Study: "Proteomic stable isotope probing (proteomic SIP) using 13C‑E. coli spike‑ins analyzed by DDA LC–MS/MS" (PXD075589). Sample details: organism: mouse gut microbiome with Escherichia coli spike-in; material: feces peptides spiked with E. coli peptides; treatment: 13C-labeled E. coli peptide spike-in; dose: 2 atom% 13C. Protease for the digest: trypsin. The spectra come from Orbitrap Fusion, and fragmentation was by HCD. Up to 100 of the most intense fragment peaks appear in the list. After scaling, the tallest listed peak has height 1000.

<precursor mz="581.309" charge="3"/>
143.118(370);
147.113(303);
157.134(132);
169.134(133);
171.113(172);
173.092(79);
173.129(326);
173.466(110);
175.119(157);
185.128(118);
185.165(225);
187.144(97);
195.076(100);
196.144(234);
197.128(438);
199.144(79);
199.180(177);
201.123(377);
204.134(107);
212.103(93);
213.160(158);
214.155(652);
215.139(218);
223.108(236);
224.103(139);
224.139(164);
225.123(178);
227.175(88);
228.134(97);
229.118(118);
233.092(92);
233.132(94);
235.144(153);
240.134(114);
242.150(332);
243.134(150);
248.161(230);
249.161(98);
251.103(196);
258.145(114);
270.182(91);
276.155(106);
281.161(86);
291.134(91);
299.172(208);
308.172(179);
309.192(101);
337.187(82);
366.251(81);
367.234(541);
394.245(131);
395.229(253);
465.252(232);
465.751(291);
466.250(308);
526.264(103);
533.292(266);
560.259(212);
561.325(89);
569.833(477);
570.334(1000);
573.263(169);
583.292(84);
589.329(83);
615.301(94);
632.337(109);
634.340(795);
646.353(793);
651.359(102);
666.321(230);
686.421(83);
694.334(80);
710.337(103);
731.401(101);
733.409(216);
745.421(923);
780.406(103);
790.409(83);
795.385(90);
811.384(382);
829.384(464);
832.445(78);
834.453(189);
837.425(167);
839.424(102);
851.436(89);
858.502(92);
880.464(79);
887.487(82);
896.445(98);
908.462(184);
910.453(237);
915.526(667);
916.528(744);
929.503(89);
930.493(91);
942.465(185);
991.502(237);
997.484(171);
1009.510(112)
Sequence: IGHPFVEGATVTGTVEK
Chance of being right: 99%
Intensity explained: 18% | Cleavages seen: 11 of 16 | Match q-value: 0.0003
Fragment assignments:
143.118 → a2
147.113 → y1
171.113 → b2
258.145 → y2-H2O
276.155 → y2
308.172 → b3
533.292 → y5
634.340 → y6
651.359 → b6
733.409 → y7
780.406 → b7
834.453 → y8
837.425 → b8
880.464 → a9
887.487 → y9-H2O
908.462 → b9
991.502 → b10-H2O
1009.510 → b10